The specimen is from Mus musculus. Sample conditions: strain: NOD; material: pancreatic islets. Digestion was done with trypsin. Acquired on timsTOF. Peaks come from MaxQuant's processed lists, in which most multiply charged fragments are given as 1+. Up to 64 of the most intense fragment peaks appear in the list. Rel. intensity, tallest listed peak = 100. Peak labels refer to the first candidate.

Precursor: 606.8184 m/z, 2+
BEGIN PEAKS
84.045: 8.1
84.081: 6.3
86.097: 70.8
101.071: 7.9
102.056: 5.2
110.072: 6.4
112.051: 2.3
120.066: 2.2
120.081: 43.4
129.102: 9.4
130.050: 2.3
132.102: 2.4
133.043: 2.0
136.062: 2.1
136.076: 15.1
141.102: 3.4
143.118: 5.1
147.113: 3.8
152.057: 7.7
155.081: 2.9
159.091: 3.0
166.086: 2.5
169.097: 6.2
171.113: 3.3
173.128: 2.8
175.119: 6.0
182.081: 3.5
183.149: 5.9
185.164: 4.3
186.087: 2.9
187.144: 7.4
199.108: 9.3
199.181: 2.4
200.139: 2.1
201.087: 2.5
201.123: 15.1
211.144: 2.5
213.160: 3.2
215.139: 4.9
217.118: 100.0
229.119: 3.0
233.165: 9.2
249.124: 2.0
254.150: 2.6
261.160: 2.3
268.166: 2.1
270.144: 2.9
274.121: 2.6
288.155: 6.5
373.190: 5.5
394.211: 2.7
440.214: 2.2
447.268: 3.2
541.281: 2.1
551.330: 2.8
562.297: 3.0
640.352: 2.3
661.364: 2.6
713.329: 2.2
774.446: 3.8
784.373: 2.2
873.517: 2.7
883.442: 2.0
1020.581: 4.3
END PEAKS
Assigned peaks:
120.066: y1+
217.118: y2+
288.155: y3+
440.214: b5+
713.329: b7+
102.056: y1-H2O+
199.108: y2-H2O+
270.144: y3-H2O+
141.102: internal-AP-CO
155.081: internal-GP
169.097: internal-AP
183.149: internal-PI-CO
185.164: internal-LV-CO
211.144: internal-PI
213.160: internal-LV
268.166: internal-GPI
274.121: internal-IC(+57.02)
373.190: internal-C(+57.02)LV
86.097: Imm-L/I
133.043: Imm-C(cam)
Sequences that fit:
- GDGPIC(+57.02)LVLAPT 0.80
Measured neutral mass: 1211.622 Da